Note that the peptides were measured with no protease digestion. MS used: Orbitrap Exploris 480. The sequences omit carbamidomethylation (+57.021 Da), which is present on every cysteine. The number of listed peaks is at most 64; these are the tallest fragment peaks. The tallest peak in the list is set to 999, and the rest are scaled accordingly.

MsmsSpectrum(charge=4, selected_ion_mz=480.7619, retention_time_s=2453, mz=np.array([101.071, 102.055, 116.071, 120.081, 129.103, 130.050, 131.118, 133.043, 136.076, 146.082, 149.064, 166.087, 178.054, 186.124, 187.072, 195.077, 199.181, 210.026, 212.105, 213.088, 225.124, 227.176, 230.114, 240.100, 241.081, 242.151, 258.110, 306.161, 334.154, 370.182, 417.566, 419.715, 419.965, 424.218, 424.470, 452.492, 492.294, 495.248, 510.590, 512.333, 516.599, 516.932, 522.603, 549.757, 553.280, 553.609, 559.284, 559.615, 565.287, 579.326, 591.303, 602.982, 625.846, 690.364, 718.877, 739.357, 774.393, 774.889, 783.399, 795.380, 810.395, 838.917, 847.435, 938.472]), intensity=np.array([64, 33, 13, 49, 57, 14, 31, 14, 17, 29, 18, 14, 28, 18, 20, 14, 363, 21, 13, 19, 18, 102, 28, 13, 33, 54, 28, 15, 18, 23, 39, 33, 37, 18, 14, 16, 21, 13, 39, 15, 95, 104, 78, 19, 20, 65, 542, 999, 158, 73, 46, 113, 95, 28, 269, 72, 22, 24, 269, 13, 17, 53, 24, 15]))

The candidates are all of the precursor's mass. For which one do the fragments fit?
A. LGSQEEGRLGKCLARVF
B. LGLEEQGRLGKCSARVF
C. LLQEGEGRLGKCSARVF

LLQEGEGRLGKCSARVF, labeled C. b and y ions that find a matching peak: 3 for A, 8 for B and 15 for C.

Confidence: 99%
Fragment ions:
m/z 166.087: y1
m/z 492.294: y4
m/z 579.326: y5
m/z 739.357: y6
m/z 370.182: y6 2+
m/z 625.846: y11 2+
m/z 417.566: y11 3+
m/z 690.364: y12 2+
m/z 718.877: y13 2+
m/z 783.399: y14 2+
m/z 522.603: y14 3+
m/z 847.435: y15 2+
m/z 565.287: y15 3+
m/z 424.218: y15 4+
m/z 602.982: y16 3+
m/z 452.492: y16 4+
m/z 227.176: b2
m/z 774.393: y14-H2O 2+
m/z 774.889: y14-NH3 2+
m/z 838.917: y15-NH3 2+
m/z 199.181: a2
m/z 186.124: int GK
m/z 187.072: int EG
m/z 230.114: int QE-CO
m/z 240.100: int QE-H2O
m/z 242.151: int LQ
m/z 258.110: int QE
m/z 101.071: imm(Q)
m/z 102.055: imm(E)
m/z 120.081: imm(F)
m/z 133.043: imm(C(cam))
m/z 424.470: y15 4+ M+1